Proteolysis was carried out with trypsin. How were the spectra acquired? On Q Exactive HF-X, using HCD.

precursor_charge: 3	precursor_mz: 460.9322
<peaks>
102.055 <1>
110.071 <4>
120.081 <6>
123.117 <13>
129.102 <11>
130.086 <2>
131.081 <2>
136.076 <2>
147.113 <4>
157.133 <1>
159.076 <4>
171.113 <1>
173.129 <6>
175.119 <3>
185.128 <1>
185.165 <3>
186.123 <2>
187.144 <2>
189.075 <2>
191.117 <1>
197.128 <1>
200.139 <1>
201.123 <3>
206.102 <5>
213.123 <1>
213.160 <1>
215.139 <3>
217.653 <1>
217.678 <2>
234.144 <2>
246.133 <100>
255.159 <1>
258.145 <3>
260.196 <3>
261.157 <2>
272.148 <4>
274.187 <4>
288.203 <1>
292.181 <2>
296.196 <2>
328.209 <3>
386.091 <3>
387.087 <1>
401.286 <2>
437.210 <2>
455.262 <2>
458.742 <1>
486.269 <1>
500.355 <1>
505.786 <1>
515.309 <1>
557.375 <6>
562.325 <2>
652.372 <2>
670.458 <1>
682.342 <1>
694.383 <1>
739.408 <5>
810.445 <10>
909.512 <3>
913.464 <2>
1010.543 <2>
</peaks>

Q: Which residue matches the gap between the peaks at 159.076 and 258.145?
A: Gap of 99.069 observed, consistent with residue mass 99.068 for valine (V).

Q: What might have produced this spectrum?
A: TGVLTVASYRVSK (0.99)

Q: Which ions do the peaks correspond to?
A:
147.113	y1
234.144	y2
652.372	y5
739.408	y6
810.445	y7
909.512	y8
455.262	y8^2+
505.786	y9^2+
562.325	y10^2+
159.076	b2
258.145	b3
129.102	y1-18
130.086	y1-17
131.081	a2
136.076	immonium Y